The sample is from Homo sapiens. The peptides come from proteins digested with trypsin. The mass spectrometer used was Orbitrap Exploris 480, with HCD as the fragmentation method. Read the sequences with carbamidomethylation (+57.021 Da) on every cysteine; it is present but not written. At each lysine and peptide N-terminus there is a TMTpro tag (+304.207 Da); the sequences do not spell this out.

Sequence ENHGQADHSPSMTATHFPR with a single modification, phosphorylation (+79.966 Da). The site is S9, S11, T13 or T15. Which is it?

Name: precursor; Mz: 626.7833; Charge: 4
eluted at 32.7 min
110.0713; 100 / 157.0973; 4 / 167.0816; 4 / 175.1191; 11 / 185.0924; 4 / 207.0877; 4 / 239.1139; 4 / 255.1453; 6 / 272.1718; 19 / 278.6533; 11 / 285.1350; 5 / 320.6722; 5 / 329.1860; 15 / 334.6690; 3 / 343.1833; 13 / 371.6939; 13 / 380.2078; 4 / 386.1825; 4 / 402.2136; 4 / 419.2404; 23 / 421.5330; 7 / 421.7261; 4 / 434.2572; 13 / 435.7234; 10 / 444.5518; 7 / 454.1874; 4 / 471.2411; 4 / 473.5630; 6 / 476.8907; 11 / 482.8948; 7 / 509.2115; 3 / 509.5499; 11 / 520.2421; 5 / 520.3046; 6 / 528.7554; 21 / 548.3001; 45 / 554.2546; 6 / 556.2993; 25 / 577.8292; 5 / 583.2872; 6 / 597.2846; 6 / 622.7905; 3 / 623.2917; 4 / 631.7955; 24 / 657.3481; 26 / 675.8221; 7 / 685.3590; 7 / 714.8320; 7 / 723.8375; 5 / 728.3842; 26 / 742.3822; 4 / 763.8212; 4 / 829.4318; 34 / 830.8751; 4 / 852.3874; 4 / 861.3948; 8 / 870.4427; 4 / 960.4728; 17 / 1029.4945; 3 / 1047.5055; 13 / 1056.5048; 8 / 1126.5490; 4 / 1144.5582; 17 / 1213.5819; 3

ENHGQADHS(ph)PSMTATHFPR, with S9 as the site. Agreement with b9+++ at 454.1874, y9 at 1047.5055 and y10 at 1144.5582 is found for S9 but not for S11. Compatible with y7 at 829.4318, y8 at 960.4728 and y10 at 1144.5582: S9. Not compatible: T13. S9 fits y5 at 657.3481, y6 at 728.3842 and y7 at 829.4318; the alternative, T15, fails to.

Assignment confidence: 99%
Peak identities: 110.0713: imm H, 157.0973: internal PS-CO, 167.0816: internal PS-H2O, 175.1191: y1, 185.0924: internal PS, 239.1139: internal TH, 255.1453: y2-NH3, 272.1718: y2, 278.6533: y4++, 285.1350: internal HF, 334.6690: b3-NH3++, 343.1833: b3++, 371.6939: b4++, 386.1825: internal THF, 402.2136: y3-NH3, 419.2404: y3, 434.2572: b1, 435.7234: b5++, 454.1874: b9+++, 471.2411: b6++, 520.2421: b7-NH3++, 520.3046: a2, 528.7554: b7++, 548.3001: b2, 556.2993: y4, 597.2846: b8++, 631.7955: b9-H3PO4++, 657.3481: y5, 675.8221: y12-H3PO4++, 685.3590: b3, 723.8375: b11-H3PO4++, 728.3842: y6, 742.3822: b4, 763.8212: b11-H2O++, 829.4318: y7, 861.3948: y16-H3PO4++, 870.4427: b5, 960.4728: y8, 1029.4945: y9-H2O, 1047.5055: y9, 1056.5048: b7, 1126.5490: y10-H2O, 1144.5582: y10, 1213.5819: y11-H3PO4